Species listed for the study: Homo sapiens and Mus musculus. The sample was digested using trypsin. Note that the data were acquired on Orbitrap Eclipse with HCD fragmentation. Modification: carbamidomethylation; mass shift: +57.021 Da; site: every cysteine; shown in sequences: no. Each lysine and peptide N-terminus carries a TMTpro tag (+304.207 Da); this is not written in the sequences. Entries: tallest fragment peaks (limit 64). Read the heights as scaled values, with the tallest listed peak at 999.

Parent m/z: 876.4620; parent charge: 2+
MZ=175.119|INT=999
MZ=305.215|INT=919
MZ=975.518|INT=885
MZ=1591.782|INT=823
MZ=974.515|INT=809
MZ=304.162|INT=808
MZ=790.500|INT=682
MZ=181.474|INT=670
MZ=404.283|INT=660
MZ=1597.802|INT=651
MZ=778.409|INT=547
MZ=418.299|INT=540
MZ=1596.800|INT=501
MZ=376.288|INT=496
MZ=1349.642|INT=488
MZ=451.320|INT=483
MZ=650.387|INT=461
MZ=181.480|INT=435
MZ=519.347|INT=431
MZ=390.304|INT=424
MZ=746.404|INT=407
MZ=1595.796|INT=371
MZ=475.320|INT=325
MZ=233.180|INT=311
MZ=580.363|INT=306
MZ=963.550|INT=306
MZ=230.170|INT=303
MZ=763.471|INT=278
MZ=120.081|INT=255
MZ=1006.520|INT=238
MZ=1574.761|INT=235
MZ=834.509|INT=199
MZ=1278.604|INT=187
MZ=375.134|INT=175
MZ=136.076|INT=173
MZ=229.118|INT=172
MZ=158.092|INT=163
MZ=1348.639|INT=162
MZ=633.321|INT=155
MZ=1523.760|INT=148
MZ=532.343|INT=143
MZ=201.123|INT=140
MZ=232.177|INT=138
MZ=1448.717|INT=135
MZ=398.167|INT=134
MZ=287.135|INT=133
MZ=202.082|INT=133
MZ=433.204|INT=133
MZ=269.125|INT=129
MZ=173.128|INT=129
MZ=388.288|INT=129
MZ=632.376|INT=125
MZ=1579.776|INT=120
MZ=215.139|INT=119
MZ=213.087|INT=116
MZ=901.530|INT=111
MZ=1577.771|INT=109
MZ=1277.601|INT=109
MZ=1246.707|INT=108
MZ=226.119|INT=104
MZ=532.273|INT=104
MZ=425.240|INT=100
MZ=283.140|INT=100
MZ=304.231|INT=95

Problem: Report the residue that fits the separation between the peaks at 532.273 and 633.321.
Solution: The spacing comes out at 101.048. That corresponds to threonine (T), residue mass 101.048.

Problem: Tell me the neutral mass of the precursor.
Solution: A neutral mass of 1750.909 Da follows from (m/z − 1.00728) × 2.

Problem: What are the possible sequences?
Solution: VAGMDVELTVEER
Est. probability: 0.99
Runners-up: n/a

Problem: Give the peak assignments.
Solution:
175.12 → y1
305.22 → whole tag
975.52 → y8 iso1
974.52 → y8
304.16 → y2
404.28 → b1
778.41 → b5
376.29 → a1
746.40 → y6
475.32 → b2
1006.52 → b7
375.13 → AGMD internal
158.09 → y1-NH3
1348.64 → y12
633.32 → y5
532.34 → b3
287.14 → y2-NH3
433.20 → y3
1277.60 → y11
532.27 → y4

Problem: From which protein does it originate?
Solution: 14-3-3 protein epsilon (YWHAE, P62258, Homo sapiens), residues 30 to 42 (shared; other genes: 1).

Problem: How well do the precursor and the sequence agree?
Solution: theoretical_mz=876.4621; error=-0.1 ppm.